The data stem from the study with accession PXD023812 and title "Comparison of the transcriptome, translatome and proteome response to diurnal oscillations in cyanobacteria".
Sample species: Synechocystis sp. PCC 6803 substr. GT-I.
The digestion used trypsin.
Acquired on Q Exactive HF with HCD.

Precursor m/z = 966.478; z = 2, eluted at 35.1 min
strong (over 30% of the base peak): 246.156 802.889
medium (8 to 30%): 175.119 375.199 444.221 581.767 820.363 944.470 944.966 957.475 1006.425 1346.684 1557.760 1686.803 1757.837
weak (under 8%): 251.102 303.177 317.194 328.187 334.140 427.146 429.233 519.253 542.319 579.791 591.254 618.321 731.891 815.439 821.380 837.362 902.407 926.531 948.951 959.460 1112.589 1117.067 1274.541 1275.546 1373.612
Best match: LVDTLVERGEMNAEEAR [0.99]
PTMs: none; Calculated mass: 1930.9418 Da; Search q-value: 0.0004; Source protein: Slr0455 protein (slr0455, P74694); Position in protein: 49-65; Taxon: Synechocystis sp.
Fragment ions:
802.889,y14^2
246.156,y2
1686.803,b15
957.475,prec-18^2
175.119,y1
581.767,y10^2
1006.425,y9
1557.760,b14
820.363,y7
375.199,y3
1757.837,b16
1373.612,y12-17
926.531,b8
542.319,b5
1112.589,b10
1275.546,y11-17 13C
1274.541,y11-17
429.233,b4
328.187,b3